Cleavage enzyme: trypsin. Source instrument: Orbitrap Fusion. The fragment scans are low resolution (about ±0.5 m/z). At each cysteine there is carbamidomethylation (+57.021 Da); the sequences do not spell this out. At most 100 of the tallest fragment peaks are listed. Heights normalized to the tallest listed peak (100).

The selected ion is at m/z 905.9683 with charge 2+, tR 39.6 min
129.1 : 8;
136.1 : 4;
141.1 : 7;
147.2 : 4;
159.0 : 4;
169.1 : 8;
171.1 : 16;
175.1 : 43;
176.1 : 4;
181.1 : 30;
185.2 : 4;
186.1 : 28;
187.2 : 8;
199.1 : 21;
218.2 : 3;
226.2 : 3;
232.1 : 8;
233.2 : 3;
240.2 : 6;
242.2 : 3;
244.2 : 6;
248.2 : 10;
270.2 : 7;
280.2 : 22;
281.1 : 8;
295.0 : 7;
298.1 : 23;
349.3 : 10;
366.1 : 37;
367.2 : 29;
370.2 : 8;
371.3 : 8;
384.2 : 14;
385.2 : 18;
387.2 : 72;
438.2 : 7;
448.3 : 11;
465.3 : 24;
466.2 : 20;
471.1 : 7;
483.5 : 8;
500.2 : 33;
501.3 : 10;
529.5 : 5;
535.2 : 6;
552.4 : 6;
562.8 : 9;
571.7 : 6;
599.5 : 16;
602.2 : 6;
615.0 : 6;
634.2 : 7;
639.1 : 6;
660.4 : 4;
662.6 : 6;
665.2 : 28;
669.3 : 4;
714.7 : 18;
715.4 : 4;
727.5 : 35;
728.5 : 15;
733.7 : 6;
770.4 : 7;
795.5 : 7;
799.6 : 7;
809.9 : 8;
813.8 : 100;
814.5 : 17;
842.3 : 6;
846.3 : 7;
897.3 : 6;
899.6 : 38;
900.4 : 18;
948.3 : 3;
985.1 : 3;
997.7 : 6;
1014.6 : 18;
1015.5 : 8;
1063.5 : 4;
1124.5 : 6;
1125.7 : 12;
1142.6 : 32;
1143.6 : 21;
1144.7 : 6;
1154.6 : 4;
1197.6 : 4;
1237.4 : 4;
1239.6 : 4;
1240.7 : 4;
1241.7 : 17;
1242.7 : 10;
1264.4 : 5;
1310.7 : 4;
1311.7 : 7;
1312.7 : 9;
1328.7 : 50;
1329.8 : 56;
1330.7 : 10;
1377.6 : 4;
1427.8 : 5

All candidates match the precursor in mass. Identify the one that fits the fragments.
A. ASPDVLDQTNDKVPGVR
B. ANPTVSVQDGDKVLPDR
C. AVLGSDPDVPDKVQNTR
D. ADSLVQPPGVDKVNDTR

B
Matched b and y ions per candidate: 6 for A, 21 for B, 2 for C and 5 for D.

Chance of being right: 0.99
Ions assigned: y(15)++ = 813.8, y(3) = 387.2, y(12) = 1328.7, y(1) = 175.1, y(8) = 899.6, b(4)-H2O = 366.1, y(6) = 727.5, y(4) = 500.2, y(10) = 1142.6, b(2) = 186.1, b(5)-H2O = 465.3, y(10) 13C = 1143.6, y(8) 13C = 900.4, y(9) = 1014.6, y(13)++ = 714.7, y(11) = 1241.7, y(5) = 599.5, y(6) 13C = 728.5, b(4) = 384.2, y(10)-NH3 = 1125.7, y(11) 13C = 1242.7, y(4) 13C = 501.3, y(10)-H2O++ = 562.8, y(3)-NH3 = 370.2, y(9) 13C = 1015.5, b(2)-NH3 = 169.1, y(10)-H2O = 1124.5, b(6)-H2O = 552.4, y(13) = 1427.8, y(12)-H2O = 1310.7, b(7) = 669.3